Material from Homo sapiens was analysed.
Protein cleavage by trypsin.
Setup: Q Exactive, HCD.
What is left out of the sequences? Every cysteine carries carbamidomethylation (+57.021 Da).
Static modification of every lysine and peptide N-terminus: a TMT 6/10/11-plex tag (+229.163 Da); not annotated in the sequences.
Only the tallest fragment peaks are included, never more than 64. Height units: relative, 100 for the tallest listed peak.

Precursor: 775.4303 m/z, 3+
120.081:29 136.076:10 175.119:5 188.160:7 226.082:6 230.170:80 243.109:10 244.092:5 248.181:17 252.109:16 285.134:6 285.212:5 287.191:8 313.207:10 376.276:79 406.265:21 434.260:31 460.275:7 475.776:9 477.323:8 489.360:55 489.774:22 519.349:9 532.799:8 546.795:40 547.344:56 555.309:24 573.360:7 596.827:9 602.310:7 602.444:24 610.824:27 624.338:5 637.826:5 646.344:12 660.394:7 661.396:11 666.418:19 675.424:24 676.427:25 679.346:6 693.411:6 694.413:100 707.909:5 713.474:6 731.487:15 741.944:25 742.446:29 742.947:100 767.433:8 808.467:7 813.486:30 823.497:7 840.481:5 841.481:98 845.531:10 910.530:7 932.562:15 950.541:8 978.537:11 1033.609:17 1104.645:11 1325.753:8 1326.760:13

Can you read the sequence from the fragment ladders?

Precursor m/z 775.4303 at 3+ works out to 2323.269 Da neutral mass.

Reading from the C-terminal end, the y series starts at water plus a proton (19.018):
y1 376.276: +357.258 = K(+229.16)
y2 489.360: +113.084 = L/I
y3 602.444: +113.084 = L/I
y4 731.487: +129.043 = E
y5 845.531: +114.044 = N
y6 932.562: +87.031 = S
y7 1033.609: +101.047 = T
y8 1104.645: +71.036 = A
The gap from the last y ion to the whole peptide (MH+) is 1219.63, which corresponds to unidentified residues

b ladder from the N-terminus, baseline proton = 1.007:
b1 287.191: +286.184 = G with the terminal +229.16
b2 434.260: +147.069 = F
b3 547.344: +113.084 = L/I
b4 694.413: +147.069 = F
b5 841.481: +147.068 = F
b6 978.537: +137.056 = H

b 978.537 plus y 1104.645 differs from the neutral mass plus two protons by 242.10 = possibly N + Q

Combined: GFLFFH<gap 242.10>ATSNELLK. These steps give only the mass of each gap. L = Leu or Ile.

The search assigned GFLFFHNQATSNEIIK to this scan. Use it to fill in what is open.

- NQ: calculated 242.102, observed 242.10
Total: 2323.273 Da calculated, 2323.269 Da from the precursor.

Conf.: 99%
Identified fragments: 120.081 = immonium F, 226.082 = internal-NE-H2O, 230.170 = whole tag, 243.109 = internal-NQ, 244.092 = internal-NE, 252.109 = internal-HN, 285.134 = internal-FH, 287.191 = b1, 376.276 = y1, 406.265 = a2, 434.260 = b2, 489.360 = y2, 489.774 = b6++, 519.349 = a3, 546.795 = b7++, 547.344 = b3, 602.310 = b8-NH3++, 602.444 = y3, 610.824 = b8++, 637.826 = b9-NH3++, 646.344 = b9++, 666.418 = a4, 694.413 = b4, 713.474 = y4-H2O, 731.487 = y4, 813.486 = a5, 841.481 = b5, 845.531 = y5, 932.562 = y6, 950.541 = a6, 978.537 = b6, 1033.609 = y7, 1104.645 = y8